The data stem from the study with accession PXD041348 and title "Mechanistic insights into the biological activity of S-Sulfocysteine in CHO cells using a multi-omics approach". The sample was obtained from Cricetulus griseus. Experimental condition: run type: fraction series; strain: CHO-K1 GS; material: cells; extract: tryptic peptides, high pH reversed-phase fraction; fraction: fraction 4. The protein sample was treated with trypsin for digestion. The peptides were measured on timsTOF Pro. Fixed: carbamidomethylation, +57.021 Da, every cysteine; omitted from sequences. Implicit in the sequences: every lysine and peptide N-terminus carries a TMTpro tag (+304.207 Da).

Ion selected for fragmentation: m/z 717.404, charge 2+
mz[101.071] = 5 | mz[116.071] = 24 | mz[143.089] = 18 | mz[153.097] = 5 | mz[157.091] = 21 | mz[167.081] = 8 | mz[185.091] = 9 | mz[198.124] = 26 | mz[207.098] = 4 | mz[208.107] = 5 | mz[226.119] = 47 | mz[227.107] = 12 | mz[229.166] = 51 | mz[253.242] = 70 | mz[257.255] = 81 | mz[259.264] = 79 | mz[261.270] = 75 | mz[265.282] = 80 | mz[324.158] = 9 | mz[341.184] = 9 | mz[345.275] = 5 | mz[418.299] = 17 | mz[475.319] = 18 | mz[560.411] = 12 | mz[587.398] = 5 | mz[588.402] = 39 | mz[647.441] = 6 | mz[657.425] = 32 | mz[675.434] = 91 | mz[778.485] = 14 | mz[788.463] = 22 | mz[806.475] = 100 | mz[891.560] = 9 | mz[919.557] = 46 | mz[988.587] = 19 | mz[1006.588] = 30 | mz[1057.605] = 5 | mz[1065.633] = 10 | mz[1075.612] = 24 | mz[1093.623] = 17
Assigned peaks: [(116.071, "y1"), (341.184, "y3"), (418.299, "b1"), (475.319, "b2"), (588.402, "b3"), (675.434, "b4"), (806.475, "b5"), (919.557, "b6"), (1006.588, "b7"), (1093.623, "b8"), (226.119, "y2-H2O"), (324.158, "y3-NH3"), (657.425, "b4-H2O"), (788.463, "b5-H2O"), (988.587, "b7-H2O"), (1075.612, "b8-H2O"), (560.411, "a3"), (647.441, "a4"), (778.485, "a5"), (891.560, "a6"), (1065.633, "a8"), (167.081, "internal SP-H2O"), (185.091, "internal SP"), (101.071, "Q immonium")]
Candidates:
1) LGISMLSSPQP | 99%
Chemical formula: C57[13C]7H109N13[15N]2O19S; Calculated mass: 1432.7920 Da; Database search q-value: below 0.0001; Protein: Transmembrane protein 14C (Tmem14c, A0A061IDB4); Protein positions: 104-114; Residues whose order the peaks leave open: P9-Q10